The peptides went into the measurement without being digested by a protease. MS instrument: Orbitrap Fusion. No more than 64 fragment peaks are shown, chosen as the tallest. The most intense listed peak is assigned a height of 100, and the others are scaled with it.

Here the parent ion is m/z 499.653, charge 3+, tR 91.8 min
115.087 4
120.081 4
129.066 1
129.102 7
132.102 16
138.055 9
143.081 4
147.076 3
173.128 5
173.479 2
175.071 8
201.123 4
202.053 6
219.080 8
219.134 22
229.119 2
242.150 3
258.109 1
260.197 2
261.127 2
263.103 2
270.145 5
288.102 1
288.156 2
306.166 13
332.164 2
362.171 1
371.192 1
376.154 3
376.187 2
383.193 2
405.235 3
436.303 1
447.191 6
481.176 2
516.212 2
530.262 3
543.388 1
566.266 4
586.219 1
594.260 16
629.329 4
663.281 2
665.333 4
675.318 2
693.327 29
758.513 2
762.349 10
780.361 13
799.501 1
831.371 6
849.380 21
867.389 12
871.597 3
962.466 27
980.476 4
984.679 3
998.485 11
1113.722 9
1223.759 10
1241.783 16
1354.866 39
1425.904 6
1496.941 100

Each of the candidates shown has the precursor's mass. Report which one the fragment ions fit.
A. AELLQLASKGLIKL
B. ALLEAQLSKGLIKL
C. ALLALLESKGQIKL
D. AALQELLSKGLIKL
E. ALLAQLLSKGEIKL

Option D.

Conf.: near certain
Marked peaks: [(115.09, "a2"), (132.10, "y1"), (143.08, "b2"), (260.20, "y2"), (371.19, "int LQE"), (436.30, "y8^2"), (543.39, "y5"), (758.51, "y7"), (871.60, "y8"), (984.68, "y9"), (1113.72, "y10"), (1241.78, "y11"), (1354.87, "y12"), (1425.90, "y13"), (1496.94, "parent")]
Further peaks fit a co-eluting peptide: AM[Oxidation]LDFVSSL [z=2] - b2 219.08, y2 219.13, y3 306.17, b3 332.16, y4 405.24, b4 447.19, b5 594.26, b6 693.33, b7 780.36, b8 867.39